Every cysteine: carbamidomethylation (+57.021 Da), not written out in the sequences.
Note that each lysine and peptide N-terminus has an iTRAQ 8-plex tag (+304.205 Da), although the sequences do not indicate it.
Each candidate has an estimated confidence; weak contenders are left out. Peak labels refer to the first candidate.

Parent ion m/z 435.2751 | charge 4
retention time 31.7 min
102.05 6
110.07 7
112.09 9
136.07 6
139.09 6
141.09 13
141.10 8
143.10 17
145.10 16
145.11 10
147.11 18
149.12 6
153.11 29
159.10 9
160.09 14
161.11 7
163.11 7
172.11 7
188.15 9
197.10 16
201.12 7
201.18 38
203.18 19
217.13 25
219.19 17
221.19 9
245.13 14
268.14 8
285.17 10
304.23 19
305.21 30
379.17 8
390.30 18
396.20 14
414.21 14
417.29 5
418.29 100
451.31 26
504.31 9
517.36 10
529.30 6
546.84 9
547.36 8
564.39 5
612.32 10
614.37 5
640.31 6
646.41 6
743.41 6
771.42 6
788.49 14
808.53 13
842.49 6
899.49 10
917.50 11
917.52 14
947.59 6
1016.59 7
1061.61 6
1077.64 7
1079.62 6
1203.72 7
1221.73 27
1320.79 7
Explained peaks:
| m/z | ion |
|---|---|
| 102.05 | E immonium |
| 112.09 | R-NH3 immonium |
| 285.17 | int AGR |
| 305.21 | tag ion |
| 390.30 | a1 |
| 418.29 | b1 |
| 451.31 | y1 |
| 517.36 | b2 |
| 546.84 | y7²⁺ |
| 564.39 | y2 |
| 646.41 | b3 |
| 808.53 | y4 |
| 947.59 | y5-NH3 |
| 1203.72 | y8-H2O |
| 1221.73 | y8 |
| 1320.79 | y9 |
Top candidate: LVEAGRPFIK - near certain, 99%
Elemental formula: C67[13C]14H136N20[15N]2O19
Calculated monoisotopic mass: 1737.0762 Da
Error: -2.8 ppm
Matched intensity: 35%
Bond coverage: 6 of 9
Source protein: Short/branched chain specific acyl-CoA dehydrogenase, mitochondrial (Acadsb, Q9DBL1)

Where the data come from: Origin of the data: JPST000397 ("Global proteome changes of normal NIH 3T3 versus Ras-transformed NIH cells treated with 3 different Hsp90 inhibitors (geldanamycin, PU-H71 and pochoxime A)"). This sample is of Mus musculus origin. Recorded for this sample: material: cultured fibroblast cells; time: 24 h treatment; medium: DMEM with 10% fetal bovine serum; mixed in run: normal NIH-3T3 and Ras-transformed NIH-3T3 cells treated with vehicle (DMSO), geldanamycin, PU-H71 or pochoxime A. Proteins were digested with trypsin. Note that the instrument was TripleTOF 5600.